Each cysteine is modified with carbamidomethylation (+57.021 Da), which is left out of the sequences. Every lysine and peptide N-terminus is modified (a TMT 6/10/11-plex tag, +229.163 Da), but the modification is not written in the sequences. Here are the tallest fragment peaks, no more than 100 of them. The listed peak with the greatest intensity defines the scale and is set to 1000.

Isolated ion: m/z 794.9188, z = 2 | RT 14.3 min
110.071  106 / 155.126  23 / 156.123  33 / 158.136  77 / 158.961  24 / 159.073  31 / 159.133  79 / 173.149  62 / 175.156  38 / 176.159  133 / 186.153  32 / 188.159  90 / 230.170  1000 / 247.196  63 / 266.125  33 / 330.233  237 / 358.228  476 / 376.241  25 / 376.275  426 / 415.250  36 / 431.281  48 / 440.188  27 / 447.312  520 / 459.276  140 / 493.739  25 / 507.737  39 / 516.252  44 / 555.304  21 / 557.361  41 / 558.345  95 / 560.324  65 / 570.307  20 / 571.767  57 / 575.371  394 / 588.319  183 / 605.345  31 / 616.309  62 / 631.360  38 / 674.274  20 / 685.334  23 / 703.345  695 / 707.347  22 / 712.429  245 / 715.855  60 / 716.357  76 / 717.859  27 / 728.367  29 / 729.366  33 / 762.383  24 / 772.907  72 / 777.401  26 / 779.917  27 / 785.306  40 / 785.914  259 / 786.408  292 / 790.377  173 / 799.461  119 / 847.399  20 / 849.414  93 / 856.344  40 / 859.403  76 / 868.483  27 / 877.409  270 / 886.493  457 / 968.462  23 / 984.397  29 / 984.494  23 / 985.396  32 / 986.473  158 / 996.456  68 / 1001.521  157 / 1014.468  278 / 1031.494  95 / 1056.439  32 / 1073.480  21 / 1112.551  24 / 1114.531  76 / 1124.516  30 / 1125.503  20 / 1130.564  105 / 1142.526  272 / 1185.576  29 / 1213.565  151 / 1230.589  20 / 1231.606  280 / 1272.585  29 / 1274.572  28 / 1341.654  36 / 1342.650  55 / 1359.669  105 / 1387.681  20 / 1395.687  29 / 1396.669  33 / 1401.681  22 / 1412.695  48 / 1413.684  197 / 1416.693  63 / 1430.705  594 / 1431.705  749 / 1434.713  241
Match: QTEDSSHQAK
Confidence: very high, 99%
Modifications: only the fixed ones
Intensity explained: 68%
Stretches of unproven order: none
Peak assignments:
110.071  Imm-H
230.170  tag ion
266.125  int. HQ
330.233  a1
358.228  b1
376.275  y1
431.281  a2
440.188  int. SSHQ
447.312  y2
459.276  b2
507.737  b7²⁺
557.361  y3-H2O
558.345  y3-NH3
560.324  a3
570.307  b3-H2O
571.767  b8²⁺
575.371  y3
588.319  b3
616.309  y9²⁺
685.334  b4-H2O
703.345  b4
712.429  y4
762.383  a5
785.914  prec-H2O²⁺
786.408  prec-NH3²⁺
790.377  b5
799.461  y5
849.414  a6
859.403  b6-H2O
868.483  y6-H2O
877.409  b6
886.493  y6
984.494  y7-NH3
986.473  a7
996.456  b7-H2O
1001.521  y7
1014.468  b7
1112.551  y8-H2O
1114.531  a8
1124.516  b8-H2O
1125.503  b8-NH3
1130.564  y8
1142.526  b8
1185.576  a9
1213.565  b9
1231.606  y9

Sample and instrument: Sample: Rattus norvegicus. Enzymatic digestion was performed using trypsin. Run on Q Exactive, fragmented with HCD.